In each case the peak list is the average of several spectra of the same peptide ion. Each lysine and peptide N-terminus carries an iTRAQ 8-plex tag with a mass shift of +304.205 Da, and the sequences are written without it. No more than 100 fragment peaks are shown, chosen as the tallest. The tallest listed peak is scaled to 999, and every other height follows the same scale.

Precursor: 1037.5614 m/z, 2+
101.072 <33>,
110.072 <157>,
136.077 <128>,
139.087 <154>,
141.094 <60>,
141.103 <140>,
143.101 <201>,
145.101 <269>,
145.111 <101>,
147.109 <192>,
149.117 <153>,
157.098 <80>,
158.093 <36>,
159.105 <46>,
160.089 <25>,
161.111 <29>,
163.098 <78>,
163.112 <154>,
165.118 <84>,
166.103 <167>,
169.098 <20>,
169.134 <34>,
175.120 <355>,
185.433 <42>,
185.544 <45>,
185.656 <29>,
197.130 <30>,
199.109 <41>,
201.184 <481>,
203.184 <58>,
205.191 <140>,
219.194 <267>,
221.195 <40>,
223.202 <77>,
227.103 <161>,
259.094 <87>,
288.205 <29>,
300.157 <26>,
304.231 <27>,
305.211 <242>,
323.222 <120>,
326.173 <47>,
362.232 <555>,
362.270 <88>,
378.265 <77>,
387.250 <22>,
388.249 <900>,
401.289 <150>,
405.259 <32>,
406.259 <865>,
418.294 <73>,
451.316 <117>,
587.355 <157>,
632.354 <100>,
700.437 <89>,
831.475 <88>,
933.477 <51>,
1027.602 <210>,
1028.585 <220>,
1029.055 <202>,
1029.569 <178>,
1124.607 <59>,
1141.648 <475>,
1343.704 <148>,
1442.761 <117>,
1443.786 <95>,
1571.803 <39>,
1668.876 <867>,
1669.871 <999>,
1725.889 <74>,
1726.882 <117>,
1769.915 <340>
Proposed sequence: TPEVSDNPVMIGELLR
P(correct): 99%
PTMs: only the fixed ones
Monoisotopic mass: 2073.1083 Da
Matched intensity: 50%
Backbone bonds with an ion: 12 of 15
Peaks accounted for: 158.093 -> y1-NH3, 175.120 -> y1, 288.205 -> y2, 300.157 -> int(IGE), 305.211 -> whole tag, 326.173 -> int(PEV), 378.265 -> a1, 401.289 -> y3, 406.259 -> b1, 587.355 -> y5, 632.354 -> b3, 700.437 -> y6, 831.475 -> y7, 933.477 -> b6, 1027.602 -> y9, 1029.055 -> precursor-NH3²⁺, 1029.569 -> precursor-NH3²⁺ M+1, 1124.607 -> y10-NH3, 1141.648 -> y10, 1343.704 -> y12, 1442.761 -> y13, 1443.786 -> y13 M+1, 1571.803 -> y14, 1668.876 -> y15, 1669.871 -> y15 M+1, 1769.915 -> b14-NH3

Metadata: The sample was prepared from Escherichia coli. The fragments were produced by HCD.